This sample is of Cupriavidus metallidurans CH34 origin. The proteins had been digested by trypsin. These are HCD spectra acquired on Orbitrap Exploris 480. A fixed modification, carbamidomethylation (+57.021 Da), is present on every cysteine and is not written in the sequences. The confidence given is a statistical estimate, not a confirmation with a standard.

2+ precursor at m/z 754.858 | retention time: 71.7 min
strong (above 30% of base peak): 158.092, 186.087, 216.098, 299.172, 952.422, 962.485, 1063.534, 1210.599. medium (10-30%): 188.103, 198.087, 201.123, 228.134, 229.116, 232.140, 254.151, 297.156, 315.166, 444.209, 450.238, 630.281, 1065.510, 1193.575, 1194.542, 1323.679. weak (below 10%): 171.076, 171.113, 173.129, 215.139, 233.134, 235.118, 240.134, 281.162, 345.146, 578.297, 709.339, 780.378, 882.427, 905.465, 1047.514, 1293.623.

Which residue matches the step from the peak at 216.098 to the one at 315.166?
A gap of 99.068 fits valine (V), residue mass 99.068.

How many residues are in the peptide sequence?
Peptide length = 14 residues.

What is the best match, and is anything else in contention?
NTVEIGDAMQTAMK
Match probability: 99%

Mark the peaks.
188.103 is a2, 198.087 is b2-H2O, 216.098 is b2, 297.156 is b3-H2O, 315.166 is b3, 444.209 is b4, 450.238 is y4, 578.297 is y5, 709.339 is y6, 780.378 is y7, 952.422 is y9, 1065.510 is y10, 1194.542 is y11, 1293.623 is y12

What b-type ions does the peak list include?
b2, b3 and b4.

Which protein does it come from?
ABC-type branched-chain amino acid transport system, periplasmic component (Rmet_3153, Q1LIK1), residues 226 to 239.

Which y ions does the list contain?
y4, y5, y6, y7, y9, y10, y11 and y12.